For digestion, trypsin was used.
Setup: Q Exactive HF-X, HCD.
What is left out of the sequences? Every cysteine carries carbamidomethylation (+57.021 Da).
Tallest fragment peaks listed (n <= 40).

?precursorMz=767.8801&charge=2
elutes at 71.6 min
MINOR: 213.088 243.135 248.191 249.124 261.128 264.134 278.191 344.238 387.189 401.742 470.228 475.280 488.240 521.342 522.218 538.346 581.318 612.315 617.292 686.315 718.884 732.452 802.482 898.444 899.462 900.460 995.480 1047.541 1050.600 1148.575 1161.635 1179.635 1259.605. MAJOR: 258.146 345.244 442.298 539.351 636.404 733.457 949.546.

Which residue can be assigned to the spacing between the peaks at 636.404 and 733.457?
With a residue mass of 97.053, proline (P) matches the gap of 97.053.

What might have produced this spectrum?
SGIETFS[Phospho]PPPPPPK[Label:2H(4)]
Assignment confidence: confident, 99%

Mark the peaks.
248.191 is y2, 345.244 is y3, 442.298 is y4, 539.351 is y5, 636.404 is y6, 733.457 is y7, 900.460 is y8, 1148.575 is y10, 258.146 is b3, 387.189 is b4, 488.240 is b5, 802.482 is y8-H3PO4, 401.742 is y8-H3PO4++, 949.546 is y9-H3PO4, 475.280 is y9-H3PO4++, 1050.600 is y10-H3PO4, 1179.635 is y11-H3PO4, 1259.605 is y11-H2O, 470.228 is b5-H2O, 617.292 is b6-H2O, 995.480 is b10-H3PO4, 243.135 is int. IE, 249.124 is int. TF

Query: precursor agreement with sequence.
Theory gives m/z 767.8782; the error is then +2.5 ppm.

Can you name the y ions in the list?
y2, y3, y4, y5, y6, y7, y8 and y10.

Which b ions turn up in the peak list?
b3, b4 and b5.

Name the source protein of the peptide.
Inactive tyrosine-protein kinase PRAG1 (PRAG1, Q86YV5), residues 706 to 719.